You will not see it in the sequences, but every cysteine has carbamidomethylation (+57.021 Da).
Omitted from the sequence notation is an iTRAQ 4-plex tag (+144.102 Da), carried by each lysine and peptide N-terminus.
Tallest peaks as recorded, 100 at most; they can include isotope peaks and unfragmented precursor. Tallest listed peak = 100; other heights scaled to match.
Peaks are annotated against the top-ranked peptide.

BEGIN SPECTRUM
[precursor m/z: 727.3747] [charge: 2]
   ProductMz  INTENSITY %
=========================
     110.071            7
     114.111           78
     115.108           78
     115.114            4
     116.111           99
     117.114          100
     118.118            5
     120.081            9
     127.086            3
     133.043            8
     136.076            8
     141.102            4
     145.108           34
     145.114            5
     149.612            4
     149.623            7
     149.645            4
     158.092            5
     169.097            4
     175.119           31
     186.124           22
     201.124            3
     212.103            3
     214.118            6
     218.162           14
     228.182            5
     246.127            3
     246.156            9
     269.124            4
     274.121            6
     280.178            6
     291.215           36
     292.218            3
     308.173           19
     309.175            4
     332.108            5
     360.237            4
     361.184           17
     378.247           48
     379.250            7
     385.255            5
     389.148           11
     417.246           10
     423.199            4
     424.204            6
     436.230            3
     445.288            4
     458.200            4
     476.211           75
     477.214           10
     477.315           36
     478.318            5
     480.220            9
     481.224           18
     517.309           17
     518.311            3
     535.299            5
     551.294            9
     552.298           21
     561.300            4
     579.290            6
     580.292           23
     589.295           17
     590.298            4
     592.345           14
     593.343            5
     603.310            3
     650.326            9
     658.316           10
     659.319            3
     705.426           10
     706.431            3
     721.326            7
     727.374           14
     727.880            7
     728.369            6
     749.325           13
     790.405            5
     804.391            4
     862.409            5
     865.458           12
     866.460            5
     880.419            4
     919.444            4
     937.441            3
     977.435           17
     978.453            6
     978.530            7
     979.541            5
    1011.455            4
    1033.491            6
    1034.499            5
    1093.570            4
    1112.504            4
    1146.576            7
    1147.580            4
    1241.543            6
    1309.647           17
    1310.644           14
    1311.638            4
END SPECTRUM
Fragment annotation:
291.215 y1 +K
378.247 y2 +S
477.315 y3 +V
592.345 y4 +D
705.426 y5 +L
865.458 y6 +C
1093.570 y8 +DL
246.156 b1 +T
361.184 b2 +D
476.211 b3 +D
589.295 b4 +L
749.325 b5 +C
862.409 b6 +L
977.435 b7 +D
360.237 y2-18
458.200 b3-18
218.162 a1
561.300 a4
721.326 a5
727.374 p(2+)
389.148 int(DLC)
133.043 imm C(cam)
145.108 whole tag
114.111 reporter
115.108 reporter
115.114 reporter
116.111 reporter
117.114 reporter
118.118 reporter isotope
292.218 y1 isotope
379.250 y2 isotope
477.214 b3 isotope
478.318 y3 isotope
590.298 b4 isotope
593.343 y4 isotope
706.431 y5 isotope
727.880 p(2+) isotope
866.460 y6 isotope
Possible sequences:
1. TDDLCLDVSK [99%]
Error: -1.7 ppm | Bonds covered: 9 of 9 | Protein: Polypeptide N-acetylgalactosaminyltransferase 1 (Galnt1, O08912) | Residues: 478-487 | Order not shown by the fragments: none

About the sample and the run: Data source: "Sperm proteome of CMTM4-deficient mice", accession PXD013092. The material is from Mus musculus. Recorded for this sample: material: sperm; itraq mix: Cmtm4 knockout and wild type. Digestion: trypsin. Mass spectrometer used: Q Exactive.